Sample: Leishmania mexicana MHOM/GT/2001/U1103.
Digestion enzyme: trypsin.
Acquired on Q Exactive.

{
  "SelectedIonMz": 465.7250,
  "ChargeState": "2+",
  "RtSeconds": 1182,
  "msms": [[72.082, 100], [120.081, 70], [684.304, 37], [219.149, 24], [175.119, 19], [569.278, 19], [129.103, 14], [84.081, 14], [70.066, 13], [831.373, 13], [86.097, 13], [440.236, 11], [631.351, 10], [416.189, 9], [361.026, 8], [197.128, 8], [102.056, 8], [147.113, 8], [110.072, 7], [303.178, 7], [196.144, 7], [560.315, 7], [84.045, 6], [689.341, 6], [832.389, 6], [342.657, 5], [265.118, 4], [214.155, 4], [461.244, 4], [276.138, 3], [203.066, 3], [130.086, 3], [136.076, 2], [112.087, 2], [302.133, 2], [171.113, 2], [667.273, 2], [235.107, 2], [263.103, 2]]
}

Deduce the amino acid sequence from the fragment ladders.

The 2+ precursor ion, m/z 465.7250, has neutral mass 929.435 Da.

y series (read from the C-terminus; start 19.018, water plus a proton):
y1 175.119: +156.101 = R
y2 303.178: +128.059 = Q
y3 440.236: +137.058 = H
y4 569.278: +129.042 = E
y5 684.304: +115.026 = D
y6 831.373: +147.069 = F
From the last y ion to the whole peptide (MH+): 99.07 = V

Peptide matched to the spectrum: VFDEHQR, computed mass 929.436 Da.

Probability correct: 0.99
Identified fragments:
- y1+, 175.119
- y2+, 303.178
- y3+, 440.236
- y4+, 569.278
- y5+, 684.304
- y5++, 342.657
- y6+, 831.373
- y6++, 416.189
- y4-H2O++, 276.138
- y5-NH3+, 667.273
- a2+, 219.149
- internal-FD-CO, 235.107
- internal-FD, 263.103
- imm V, 72.082
- imm E-H2O, 84.045
- imm E, 102.056
- imm H, 110.072
- imm R-NH3, 112.087
- imm F, 120.081